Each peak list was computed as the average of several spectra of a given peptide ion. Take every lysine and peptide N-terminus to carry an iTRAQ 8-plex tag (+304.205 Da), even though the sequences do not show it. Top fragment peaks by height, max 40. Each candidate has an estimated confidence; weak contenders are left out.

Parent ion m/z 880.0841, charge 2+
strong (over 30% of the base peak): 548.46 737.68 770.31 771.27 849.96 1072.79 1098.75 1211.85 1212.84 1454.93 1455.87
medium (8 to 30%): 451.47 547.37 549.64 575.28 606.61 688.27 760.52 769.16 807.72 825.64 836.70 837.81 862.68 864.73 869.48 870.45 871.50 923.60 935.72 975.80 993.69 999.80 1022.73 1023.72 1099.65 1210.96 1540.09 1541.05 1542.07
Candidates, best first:
  KVYVLPK | 99%
Chemical formula: C63[13C]21H143N18[15N]3O18
Peak assignments: 451.47 (y1); 548.46 (y2); 549.64 (y2 isotope); 606.61 (b5^2+); 737.68 (b1); 760.52 (y4); 836.70 (b2); 837.81 (b2 isotope); 923.60 (y5); 999.80 (b3); 1022.73 (y6); 1023.72 (y6 isotope); 1098.75 (b4); 1099.65 (b4 isotope); 1211.85 (b5); 1212.84 (b5 isotope)

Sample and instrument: Organism(s): Arabidopsis thaliana. Fragmentation: CID. Fragment masses are of low resolution, good to about 0.5 m/z.